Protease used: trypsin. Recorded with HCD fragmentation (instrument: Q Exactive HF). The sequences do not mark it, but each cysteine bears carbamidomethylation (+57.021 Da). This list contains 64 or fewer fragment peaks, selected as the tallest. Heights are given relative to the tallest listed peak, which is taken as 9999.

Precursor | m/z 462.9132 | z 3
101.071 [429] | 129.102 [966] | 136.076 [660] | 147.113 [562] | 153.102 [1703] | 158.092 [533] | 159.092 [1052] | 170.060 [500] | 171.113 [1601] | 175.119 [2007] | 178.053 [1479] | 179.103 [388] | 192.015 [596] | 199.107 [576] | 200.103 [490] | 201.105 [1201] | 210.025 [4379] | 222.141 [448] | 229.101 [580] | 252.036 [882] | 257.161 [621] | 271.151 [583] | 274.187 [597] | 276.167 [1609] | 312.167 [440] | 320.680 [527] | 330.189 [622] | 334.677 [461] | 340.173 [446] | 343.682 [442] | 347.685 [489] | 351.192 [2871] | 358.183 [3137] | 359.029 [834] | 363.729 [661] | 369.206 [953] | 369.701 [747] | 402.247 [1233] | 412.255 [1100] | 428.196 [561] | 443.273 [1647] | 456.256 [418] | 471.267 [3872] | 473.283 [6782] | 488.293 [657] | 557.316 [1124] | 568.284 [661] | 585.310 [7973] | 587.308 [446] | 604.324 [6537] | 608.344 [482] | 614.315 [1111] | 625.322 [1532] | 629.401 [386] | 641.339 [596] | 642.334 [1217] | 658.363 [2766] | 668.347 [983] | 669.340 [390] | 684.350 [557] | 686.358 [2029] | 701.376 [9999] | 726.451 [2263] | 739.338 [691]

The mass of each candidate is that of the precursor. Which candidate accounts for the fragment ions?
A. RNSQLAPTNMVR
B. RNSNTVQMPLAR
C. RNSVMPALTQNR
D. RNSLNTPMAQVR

D, namely RNSLNTPMAQVR. Matched b and y ions per candidate: 4 for A, 3 for B, 3 for C and 13 for D.

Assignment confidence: 99%
Assigned peaks: imm(Q) = 101.071, y1-NH3 = 158.092, int(TP-CO) = 171.113, y1 = 175.119, int(TP) = 199.107, int(AQ) = 200.103, int(PM-CO) = 201.105, int(PM) = 229.101, y2-NH3 = 257.161, b2 = 271.151, y2 = 274.187, a3 = 330.189, b6-H2O^2 = 334.677, b3-H2O = 340.173, b6^2 = 343.682, y6^2 = 351.192, b3 = 358.183, y3 = 402.247, int(PMAQ) = 428.196, a4 = 443.273, y4-NH3 = 456.256, b4 = 471.267, y4 = 473.283, a5 = 557.316, b5-NH3 = 568.284, b5 = 585.310, y5 = 604.324, a6 = 658.363, b6-H2O = 668.347, y6-NH3 = 684.350, b6 = 686.358, y6 = 701.376